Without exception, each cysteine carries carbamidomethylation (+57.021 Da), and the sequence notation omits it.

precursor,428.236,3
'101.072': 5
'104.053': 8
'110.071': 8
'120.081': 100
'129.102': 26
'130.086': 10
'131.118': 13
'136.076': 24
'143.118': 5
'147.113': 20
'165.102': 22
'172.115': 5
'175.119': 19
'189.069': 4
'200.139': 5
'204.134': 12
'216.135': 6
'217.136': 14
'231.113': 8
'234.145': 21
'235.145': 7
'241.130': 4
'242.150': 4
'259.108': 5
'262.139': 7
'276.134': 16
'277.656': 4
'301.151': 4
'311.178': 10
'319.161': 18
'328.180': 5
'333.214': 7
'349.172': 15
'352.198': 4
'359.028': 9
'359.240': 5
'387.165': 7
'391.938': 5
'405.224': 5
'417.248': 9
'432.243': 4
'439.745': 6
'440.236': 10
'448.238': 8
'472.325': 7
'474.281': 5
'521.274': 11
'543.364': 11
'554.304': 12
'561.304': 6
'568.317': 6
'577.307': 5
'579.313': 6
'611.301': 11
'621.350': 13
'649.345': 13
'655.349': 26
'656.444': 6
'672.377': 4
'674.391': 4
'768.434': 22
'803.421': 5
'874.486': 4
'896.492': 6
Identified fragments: 147.113 y1 +K, 234.145 y2 +S, 333.214 y3 +V, 521.274 y5 +GM, 439.745 y8^2+ +PFL, 568.317 y10^2+ +TR, 405.224 b3 +FTR, 649.345 b5 +PF, 129.102 y1-H2O, 130.086 y1-NH3, 216.135 y2-H2O, 231.113 b2-H2O, 621.350 a5, 104.053 immonium M, 120.081 immonium F
Peptide call: FTRPFLGMVSK - 0.99
PTMs: none; Chemical formula: C60H95N15O14S; Bonds covered: 7 of 10; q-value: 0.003; Measured neutral mass: 1281.686 Da

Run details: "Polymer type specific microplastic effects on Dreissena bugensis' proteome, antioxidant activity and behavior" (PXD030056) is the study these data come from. This one is from Dreissena rostriformis bugensis. The sample was digested using trypsin. MS used: Q Exactive HF-X.